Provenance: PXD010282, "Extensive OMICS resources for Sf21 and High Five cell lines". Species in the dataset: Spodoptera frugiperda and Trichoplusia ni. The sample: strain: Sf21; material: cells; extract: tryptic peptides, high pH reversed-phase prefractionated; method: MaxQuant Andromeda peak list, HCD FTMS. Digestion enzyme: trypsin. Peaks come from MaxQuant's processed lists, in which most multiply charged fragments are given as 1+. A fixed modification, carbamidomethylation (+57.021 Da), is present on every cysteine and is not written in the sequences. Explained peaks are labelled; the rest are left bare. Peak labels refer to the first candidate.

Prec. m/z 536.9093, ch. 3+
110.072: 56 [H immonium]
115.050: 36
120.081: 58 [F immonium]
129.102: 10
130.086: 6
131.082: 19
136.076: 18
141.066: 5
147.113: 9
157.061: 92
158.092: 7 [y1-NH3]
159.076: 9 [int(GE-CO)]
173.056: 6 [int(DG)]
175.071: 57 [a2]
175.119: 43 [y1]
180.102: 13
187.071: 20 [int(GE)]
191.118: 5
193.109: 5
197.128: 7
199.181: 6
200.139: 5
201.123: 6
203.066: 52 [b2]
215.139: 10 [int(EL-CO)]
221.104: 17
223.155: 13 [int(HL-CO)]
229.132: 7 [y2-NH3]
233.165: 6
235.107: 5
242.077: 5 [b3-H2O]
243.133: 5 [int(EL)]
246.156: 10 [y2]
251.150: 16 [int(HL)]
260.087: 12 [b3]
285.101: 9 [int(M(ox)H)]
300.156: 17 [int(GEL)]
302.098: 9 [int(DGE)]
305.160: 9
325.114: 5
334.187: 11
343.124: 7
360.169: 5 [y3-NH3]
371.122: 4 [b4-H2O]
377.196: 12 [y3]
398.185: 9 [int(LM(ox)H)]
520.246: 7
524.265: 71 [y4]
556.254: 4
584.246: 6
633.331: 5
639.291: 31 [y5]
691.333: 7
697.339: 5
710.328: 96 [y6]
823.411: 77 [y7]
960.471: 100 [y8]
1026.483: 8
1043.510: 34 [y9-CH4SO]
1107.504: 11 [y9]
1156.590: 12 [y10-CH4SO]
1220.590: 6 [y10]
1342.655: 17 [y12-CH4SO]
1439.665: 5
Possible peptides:
* SDGELM(ox)HLADFMAR [99%]
Molecular formula: C67H105N19O23S2
Calculated mass: 1607.7072 Da
Error: -0.7 ppm
Intensity explained: 72%
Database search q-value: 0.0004
Order not fixed by the main ion series: S1-D2